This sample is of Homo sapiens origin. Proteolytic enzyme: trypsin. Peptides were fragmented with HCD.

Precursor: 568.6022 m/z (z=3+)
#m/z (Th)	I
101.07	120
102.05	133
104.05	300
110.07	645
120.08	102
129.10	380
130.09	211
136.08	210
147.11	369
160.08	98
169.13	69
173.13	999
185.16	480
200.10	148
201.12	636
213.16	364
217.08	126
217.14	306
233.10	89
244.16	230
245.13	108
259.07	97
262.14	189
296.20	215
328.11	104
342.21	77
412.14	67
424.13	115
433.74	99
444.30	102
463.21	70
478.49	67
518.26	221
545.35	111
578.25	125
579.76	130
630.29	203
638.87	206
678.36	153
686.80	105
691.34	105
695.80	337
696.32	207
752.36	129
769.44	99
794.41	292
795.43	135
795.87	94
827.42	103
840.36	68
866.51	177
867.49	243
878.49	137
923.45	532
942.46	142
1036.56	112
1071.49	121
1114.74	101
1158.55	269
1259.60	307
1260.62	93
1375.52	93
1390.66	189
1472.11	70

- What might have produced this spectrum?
  LSIMTSENHLN(+0.98)NSDK (confidence 90%); alternatively LSIMTSEN(+0.98)HLNNSDK (confidence 5%)
Localization is not certain.

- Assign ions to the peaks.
  Imm-E = 102.05, Imm-M = 104.05, Imm-H = 110.07, y1-H2O = 129.10, y1-NH3 = 130.09, y1 = 147.11, a2 = 173.13, b2 = 201.12, y2 = 262.14, b3-H2O = 296.20, y4 = 463.21, y5 = 578.25, y10 2+ = 579.76, y11 2+ = 630.29, y12-H2O 2+ = 686.80, y12 2+ = 695.80, y9 = 1071.49